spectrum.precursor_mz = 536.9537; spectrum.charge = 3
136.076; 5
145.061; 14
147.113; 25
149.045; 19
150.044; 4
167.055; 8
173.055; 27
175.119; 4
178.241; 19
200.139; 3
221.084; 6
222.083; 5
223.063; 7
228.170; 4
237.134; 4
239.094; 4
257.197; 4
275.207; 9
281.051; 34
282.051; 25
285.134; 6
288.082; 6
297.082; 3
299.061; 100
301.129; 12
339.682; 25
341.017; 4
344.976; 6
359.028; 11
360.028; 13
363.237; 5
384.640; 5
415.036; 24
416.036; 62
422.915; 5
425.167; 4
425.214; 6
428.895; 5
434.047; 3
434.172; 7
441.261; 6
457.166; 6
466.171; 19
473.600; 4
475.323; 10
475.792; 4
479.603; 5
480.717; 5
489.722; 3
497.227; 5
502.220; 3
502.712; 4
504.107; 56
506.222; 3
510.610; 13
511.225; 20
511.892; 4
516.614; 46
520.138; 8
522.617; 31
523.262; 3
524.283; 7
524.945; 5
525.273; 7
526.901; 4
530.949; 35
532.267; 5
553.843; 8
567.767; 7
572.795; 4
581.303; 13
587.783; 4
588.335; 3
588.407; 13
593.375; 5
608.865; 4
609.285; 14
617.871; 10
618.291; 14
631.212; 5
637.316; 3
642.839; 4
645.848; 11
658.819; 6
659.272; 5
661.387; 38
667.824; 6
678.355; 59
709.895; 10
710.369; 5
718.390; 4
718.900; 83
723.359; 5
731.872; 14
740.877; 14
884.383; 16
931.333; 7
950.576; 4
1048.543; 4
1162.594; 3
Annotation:
* 718.900 = y13++
* 661.387 = y12++
* 530.949 = p-H2O+++
* 173.055 = b1
* 147.113 = y1
* 511.225 = b9++
* 884.383 = b8
* 731.872 = b13++
* 145.061 = a1
* 618.291 = b11++
* 609.285 = b11-H2O++
* 588.407 = y5
* 709.895 = y13-H2O++
* 475.323 = y4
* 617.871 = y11++
* 275.207 = y2
* 553.843 = y10++
* 567.767 = b10++
* 658.819 = b12-H2O++
* 288.082 = b2
* 441.261 = y12+++
* 667.824 = b12++
* 659.272 = b5
* 363.237 = y6++
* 723.359 = b13-NH3++
* 479.603 = y13+++
* 475.792 = y9++
* 502.712 = b9-NH3++
* 950.576 = y9
* 608.865 = y11-H2O++
* 257.197 = y2-H2O
* 502.220 = b9-H2O++
Top candidate: (carb)-EDSQRPGAHLTVKK
Posterior probability: 85%
Precursor mass error: +0.8 ppm; Explained intensity: 34%; Order not fixed by the main ion series: P6-A8

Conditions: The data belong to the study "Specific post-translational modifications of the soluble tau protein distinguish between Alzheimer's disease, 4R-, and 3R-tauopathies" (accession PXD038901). The sample was taken from Homo sapiens. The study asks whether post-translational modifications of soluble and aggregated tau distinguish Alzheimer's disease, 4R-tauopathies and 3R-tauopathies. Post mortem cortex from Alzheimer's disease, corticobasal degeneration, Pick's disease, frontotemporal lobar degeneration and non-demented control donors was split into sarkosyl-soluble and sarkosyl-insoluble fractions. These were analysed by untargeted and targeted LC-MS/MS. Recorded for this sample: material: post mortem brain cortex. Proteolysis was carried out with trypsin. Run on Orbitrap Fusion Lumos, fragmented with HCD.